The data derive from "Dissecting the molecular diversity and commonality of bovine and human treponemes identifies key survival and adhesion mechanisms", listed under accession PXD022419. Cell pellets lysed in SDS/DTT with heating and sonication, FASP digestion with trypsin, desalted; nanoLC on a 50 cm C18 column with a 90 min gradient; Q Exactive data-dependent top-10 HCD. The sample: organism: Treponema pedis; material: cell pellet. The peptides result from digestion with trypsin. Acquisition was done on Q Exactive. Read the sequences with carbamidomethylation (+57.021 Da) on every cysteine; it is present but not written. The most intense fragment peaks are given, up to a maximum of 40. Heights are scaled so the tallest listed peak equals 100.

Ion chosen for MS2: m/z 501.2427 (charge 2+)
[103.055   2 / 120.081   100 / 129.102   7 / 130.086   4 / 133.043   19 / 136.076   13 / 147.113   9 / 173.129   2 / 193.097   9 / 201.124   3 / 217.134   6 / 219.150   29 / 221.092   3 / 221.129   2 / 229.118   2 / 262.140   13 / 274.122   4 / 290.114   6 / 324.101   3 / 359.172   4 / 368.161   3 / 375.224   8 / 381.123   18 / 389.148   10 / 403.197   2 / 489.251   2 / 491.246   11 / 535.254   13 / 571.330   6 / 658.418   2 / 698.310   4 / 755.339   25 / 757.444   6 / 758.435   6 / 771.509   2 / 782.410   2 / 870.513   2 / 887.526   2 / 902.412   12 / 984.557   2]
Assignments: 147.113: y1; 262.140: y2; 375.224: y3; 535.254: y4; 755.339: y6; 902.412: y7; 129.102: y1-H2O; 130.086: y1-NH3; 219.150: a2; 193.097: internal GY-CO; 201.124: internal LD-CO; 221.092: internal GY; 229.118: internal LD; 274.122: internal CL; 324.101: internal YC; 368.161: internal FGY; 381.123: internal GYC; 389.148: internal CLD; 120.081: imm. F; 133.043: imm. C(cam); 136.076: imm. Y
Proposed peptide: VFGYCLDK (very strong, 99%)
Matched intensity: 81%
Cleavages seen: 6 of 7
Protein: Adenine phosphoribosyltransferase (apt, S6A8R2)
Protein positions: 35-42
Measured neutral mass: 1000.471 Da
Order not shown by the fragments: G3-Y4